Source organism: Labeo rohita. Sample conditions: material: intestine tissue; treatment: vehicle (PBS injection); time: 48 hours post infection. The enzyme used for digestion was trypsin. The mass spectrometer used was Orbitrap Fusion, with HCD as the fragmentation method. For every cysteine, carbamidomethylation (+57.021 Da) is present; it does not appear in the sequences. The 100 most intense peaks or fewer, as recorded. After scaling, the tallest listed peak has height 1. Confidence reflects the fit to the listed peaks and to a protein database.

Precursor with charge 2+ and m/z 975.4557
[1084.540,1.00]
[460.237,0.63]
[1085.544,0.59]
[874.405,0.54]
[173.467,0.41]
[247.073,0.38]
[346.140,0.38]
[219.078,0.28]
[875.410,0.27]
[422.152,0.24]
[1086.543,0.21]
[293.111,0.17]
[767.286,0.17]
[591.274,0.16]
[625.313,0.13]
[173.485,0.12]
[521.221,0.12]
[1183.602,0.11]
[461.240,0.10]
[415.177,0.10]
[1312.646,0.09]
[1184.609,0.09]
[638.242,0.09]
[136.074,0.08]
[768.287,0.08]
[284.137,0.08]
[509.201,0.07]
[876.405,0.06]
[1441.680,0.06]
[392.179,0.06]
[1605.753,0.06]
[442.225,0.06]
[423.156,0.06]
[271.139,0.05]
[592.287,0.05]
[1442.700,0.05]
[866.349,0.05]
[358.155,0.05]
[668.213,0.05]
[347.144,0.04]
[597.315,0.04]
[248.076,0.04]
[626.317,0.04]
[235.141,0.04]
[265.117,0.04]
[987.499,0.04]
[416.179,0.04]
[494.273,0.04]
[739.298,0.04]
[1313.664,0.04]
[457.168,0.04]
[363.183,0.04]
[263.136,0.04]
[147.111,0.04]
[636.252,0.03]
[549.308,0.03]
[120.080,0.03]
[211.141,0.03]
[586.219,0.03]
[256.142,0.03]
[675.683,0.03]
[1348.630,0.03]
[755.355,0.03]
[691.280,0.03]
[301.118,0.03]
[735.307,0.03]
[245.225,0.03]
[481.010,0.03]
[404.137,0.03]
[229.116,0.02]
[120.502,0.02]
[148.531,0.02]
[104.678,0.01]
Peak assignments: y1 = 147.111, y3 = 363.183, y4 = 460.237, y5 = 591.274, y7 = 874.405, y9 = 1084.540, y10 = 1183.602, y11 = 1312.646, y12 = 1441.680, b2 = 247.073, b3 = 346.140, b4 = 509.201, b5 = 638.242, b6 = 767.286, b7 = 866.349, y4-H2O = 442.225, a2 = 219.078, int(PL) = 211.141, int(EV) = 229.116, int(VY-CO) = 235.141, int(PW-CO) = 256.142, int(VY) = 263.136, int(YE-CO) = 265.117, int(PW) = 284.137, int(YE) = 293.111, int(EEV) = 358.155, int(VYE) = 392.179, int(PWM) = 415.177, int(YEE) = 422.152, int(PLPW) = 494.273, int(VYEE) = 521.221, int(PLPWM) = 625.313, immonium Y = 136.074, b2+i = 248.076, b3+i = 347.144, int(PWM)+i = 416.179, int(YEE)+i = 423.156, y4+i = 461.240, int(PLPWM)+i = 626.317, b6+i = 768.287, y7+i = 875.410, y9+i = 1085.544, y9+2i = 1086.543, y10+i = 1184.609
Assignment: DMVYEEVPLPWMPSEK, firm
PTMs: none | Calculated mass: 1948.8951 Da | Precursor mass error: +0.9 ppm | Intensity explained: 82% | Bonds covered: 11 of 15 | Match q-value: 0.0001 | Protein match: Amine oxidase (ROHU_015415, A0A498NNS7) | Order not fixed by the main ion series: D1-M2, P8-L9, P10-W11, S14-E15